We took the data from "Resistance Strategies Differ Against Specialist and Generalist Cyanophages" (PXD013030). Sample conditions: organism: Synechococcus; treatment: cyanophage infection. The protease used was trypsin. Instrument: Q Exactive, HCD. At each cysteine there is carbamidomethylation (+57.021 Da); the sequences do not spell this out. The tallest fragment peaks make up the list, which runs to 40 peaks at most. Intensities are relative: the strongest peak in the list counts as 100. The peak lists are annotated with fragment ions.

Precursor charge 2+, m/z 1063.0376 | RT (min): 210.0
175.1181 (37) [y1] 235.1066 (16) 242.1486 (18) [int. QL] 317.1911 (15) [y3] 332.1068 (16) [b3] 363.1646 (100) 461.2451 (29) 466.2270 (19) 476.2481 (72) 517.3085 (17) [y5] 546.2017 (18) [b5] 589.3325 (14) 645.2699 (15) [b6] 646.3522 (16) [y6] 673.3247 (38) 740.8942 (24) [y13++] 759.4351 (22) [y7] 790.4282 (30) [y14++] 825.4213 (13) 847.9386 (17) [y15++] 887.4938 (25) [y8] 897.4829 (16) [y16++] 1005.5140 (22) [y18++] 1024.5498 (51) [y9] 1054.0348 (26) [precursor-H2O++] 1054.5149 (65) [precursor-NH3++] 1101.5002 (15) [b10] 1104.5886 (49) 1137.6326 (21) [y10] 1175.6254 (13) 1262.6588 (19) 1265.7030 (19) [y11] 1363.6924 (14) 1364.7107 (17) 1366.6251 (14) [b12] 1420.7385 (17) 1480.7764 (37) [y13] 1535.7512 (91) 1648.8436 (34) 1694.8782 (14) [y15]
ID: DSEVDVSQQLHQLESLAAR
P(correct): 90%
Alternative assignments: nothing close
PTMs: none; Chemical formula: C88H145N27O34; Theoretical neutral mass: 2124.0447 Da; Precursor error: +7.5 ppm; Share of listed intensity explained: 51%; Cleavages seen: 14 of 18; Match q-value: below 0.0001; Measured neutral mass: 2124.061 Da